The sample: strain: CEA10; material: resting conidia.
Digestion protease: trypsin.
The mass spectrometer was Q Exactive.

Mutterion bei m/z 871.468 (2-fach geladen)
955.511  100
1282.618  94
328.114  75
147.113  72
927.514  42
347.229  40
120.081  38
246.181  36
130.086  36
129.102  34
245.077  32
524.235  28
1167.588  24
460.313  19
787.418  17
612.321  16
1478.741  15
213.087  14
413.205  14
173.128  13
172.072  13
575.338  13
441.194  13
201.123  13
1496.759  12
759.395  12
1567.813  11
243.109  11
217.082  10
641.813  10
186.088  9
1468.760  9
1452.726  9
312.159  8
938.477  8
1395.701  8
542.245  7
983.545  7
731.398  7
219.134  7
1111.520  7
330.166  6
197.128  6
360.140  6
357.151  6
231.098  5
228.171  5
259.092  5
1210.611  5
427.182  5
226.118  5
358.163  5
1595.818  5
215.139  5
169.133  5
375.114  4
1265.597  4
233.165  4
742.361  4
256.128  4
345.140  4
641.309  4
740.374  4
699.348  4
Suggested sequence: GNANVRFPVPDDITVK [almost certain, 99%]
Modifications: none
Formula: C77H124N22O24
Calculated mass: 1740.9159 Da
Matched intensity: 87%
Protein match: Class I hydrophobin 1 (rodA, P41746)
Location: 35-50
Observed mass: 1740.921 Da
Annotation: 120.08 = Imm-F; 129.10 = y1-H2O; 130.09 = y1-NH3; 147.11 = y1; 169.13 = PV-CO internal; 172.07 = b2; 173.13 = TV-CO internal; 186.09 = NA internal; 197.13 = PV internal; 201.12 = TV internal; 213.09 = PD internal; 215.14 = IT internal; 228.17 = y2-H2O; 243.11 = b3; 246.18 = y2; 328.11 = PDD internal; 330.17 = DIT internal; 347.23 = y3; 357.15 = b4; 427.18 = VPDD internal; 441.19 = PDDI internal; 460.31 = y4; 524.24 = PVPDD internal; 542.25 = PDDIT internal; 575.34 = y5; 612.32 = b6; 641.31 = PDDITV internal; 641.81 = b12++; 731.40 = a7; 742.36 = b7-NH3; 759.40 = b7; 787.42 = y7; 927.51 = a9; 938.48 = b9-NH3; 955.51 = b9; 983.55 = y9; 1167.59 = b11; 1265.60 = b12-NH3; 1282.62 = b12; 1395.70 = b13; 1468.76 = a14; 1478.74 = b14-H2O; 1496.76 = b14; 1567.81 = a15; 1595.82 = b15